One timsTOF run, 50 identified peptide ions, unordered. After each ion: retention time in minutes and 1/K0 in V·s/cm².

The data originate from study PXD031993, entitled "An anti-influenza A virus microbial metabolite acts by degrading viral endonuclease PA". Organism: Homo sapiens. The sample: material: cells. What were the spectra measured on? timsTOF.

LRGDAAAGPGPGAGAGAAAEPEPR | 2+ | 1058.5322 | 16.3 min | 1.200
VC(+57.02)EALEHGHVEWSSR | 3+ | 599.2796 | 22.5 min | 0.880
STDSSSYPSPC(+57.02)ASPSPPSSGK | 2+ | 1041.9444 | 20.0 min | 1.157
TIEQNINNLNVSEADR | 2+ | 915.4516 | 37.9 min | 1.098
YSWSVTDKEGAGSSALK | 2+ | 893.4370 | 31.1 min | 1.115
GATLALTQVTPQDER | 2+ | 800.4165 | 39.9 min | 1.059
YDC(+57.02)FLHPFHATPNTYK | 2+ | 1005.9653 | 38.8 min | 1.193
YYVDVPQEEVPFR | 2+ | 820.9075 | 56.6 min | 1.087
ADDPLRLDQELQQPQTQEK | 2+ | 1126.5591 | 41.3 min | 1.253
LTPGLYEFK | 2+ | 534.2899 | 45.9 min | 0.875
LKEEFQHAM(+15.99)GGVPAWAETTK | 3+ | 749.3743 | 33.1 min | 0.934
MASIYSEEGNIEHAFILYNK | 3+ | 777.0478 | 68.2 min | 0.955
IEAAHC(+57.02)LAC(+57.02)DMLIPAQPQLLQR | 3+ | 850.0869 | 65.7 min | 0.983
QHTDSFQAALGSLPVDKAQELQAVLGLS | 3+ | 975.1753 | 83.2 min | 1.066
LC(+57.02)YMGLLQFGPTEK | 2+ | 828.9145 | 75.0 min | 1.070
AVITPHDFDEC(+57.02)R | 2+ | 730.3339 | 27.3 min | 1.002
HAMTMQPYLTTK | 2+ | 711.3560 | 28.0 min | 1.019
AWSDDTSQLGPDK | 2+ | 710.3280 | 26.8 min | 0.985
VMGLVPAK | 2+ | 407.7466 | 28.3 min | 0.776
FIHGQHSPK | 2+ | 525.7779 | 6.5 min | 0.925
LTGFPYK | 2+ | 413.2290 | 31.3 min | 0.772
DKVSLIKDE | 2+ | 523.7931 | 17.3 min | 0.865
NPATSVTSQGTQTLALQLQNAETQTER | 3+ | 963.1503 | 58.4 min | 1.197
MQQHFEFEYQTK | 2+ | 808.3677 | 31.4 min | 1.071
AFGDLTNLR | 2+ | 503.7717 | 43.0 min | 0.871
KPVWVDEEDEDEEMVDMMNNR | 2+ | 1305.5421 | 57.5 min | 1.331
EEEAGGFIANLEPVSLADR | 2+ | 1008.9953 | 71.8 min | 1.182
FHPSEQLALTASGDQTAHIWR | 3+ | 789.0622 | 45.9 min | 1.045
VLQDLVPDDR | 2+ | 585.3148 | 38.0 min | 0.920
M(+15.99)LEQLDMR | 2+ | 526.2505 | 27.2 min | 0.857
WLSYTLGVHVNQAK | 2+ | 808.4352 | 46.8 min | 1.121
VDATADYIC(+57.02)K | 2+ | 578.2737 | 22.3 min | 0.897
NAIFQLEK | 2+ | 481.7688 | 39.8 min | 0.840
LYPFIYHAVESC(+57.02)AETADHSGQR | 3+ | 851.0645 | 50.7 min | 1.094
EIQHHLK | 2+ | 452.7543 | 6.4 min | 0.825
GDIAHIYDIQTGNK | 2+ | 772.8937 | 34.2 min | 1.035
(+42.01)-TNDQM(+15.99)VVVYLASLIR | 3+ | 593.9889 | 71.5 min | 0.867
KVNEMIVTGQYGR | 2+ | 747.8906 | 24.7 min | 1.014
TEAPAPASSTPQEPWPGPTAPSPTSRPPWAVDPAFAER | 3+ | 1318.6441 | 68.1 min | 1.167
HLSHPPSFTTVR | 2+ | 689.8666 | 17.0 min | 1.001
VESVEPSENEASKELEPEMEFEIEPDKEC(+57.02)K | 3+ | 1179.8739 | 51.2 min | 1.152
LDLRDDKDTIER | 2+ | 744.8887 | 18.9 min | 1.034
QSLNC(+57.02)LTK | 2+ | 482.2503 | 15.3 min | 0.840
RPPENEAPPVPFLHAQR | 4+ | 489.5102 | 38.1 min | 0.817
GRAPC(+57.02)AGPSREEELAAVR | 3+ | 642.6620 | 16.2 min | 0.905
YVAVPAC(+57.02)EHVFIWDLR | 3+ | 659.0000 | 70.4 min | 0.881
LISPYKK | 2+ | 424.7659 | 10.4 min | 0.822
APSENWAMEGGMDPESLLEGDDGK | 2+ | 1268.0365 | 73.0 min | 1.291
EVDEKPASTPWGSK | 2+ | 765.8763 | 19.3 min | 1.017
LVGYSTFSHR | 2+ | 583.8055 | 23.7 min | 0.938